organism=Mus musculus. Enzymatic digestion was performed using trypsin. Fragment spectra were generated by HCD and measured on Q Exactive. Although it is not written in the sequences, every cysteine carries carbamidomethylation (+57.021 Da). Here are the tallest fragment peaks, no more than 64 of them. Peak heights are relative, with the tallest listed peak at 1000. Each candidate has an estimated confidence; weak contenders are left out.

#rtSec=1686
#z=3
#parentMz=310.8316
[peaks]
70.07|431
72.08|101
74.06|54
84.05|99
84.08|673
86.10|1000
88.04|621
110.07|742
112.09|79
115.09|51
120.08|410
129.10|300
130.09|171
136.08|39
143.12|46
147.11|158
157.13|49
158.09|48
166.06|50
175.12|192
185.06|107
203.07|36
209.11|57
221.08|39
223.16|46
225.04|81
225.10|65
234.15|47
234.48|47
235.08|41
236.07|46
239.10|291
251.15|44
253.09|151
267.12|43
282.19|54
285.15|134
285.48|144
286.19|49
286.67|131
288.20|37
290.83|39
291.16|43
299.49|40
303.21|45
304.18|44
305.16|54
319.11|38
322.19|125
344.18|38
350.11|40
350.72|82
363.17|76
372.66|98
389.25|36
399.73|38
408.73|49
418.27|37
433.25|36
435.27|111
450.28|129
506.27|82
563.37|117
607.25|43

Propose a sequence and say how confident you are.
  DDHLFRK, 99%

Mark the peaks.
74.06 y1 2+
84.08 imm K-NH3
86.10 imm L/I
88.04 a1
110.07 imm H
112.09 imm R-NH3
120.08 imm F
129.10 y1-H2O
130.09 y1-NH3
147.11 y1
203.07 a2
223.16 int(HL-CO)
225.10 int(DH-CO)
234.15 y5 3+
251.15 int(HL)
253.09 int(DH)
282.19 y4 2+
286.19 y2-NH3
303.21 y2
304.18 int(FR)
305.16 precursor-NH3 3+
350.11 b3-H2O
350.72 y5 2+
433.25 y3-NH3
450.28 y3
563.37 y4